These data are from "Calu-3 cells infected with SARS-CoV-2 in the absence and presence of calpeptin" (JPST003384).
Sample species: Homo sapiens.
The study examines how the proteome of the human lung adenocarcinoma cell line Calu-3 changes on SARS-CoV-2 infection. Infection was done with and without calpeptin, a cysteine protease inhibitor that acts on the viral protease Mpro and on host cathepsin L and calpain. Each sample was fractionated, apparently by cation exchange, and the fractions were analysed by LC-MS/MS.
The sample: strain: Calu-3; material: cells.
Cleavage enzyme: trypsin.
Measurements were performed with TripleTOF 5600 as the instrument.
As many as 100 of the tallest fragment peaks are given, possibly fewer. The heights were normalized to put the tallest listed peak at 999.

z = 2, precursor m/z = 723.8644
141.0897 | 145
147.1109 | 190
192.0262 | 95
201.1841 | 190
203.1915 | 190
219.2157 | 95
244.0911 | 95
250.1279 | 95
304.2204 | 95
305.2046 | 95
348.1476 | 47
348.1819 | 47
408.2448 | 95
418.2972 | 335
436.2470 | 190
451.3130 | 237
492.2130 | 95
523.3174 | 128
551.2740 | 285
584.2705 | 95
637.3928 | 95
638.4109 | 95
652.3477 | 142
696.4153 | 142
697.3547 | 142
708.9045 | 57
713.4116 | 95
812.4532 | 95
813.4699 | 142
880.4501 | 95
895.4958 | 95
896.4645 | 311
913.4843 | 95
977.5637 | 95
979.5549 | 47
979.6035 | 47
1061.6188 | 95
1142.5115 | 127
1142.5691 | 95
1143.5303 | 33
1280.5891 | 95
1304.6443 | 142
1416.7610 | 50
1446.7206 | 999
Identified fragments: 436.2470 b1, 551.2740 b2, 584.2705 y4, 697.3547 y5, 896.4645 y7, 1446.7206 parent
Sequences that fit: {"(itraq8)-MDQAIIFC(mmts)R": "probable"}
Chemical formula: C55[13C]7H103N16[15N]O16S3
Observed mass: 1445.714 Da
Order not fixed by the main ion series: Q3-A4, I6-R9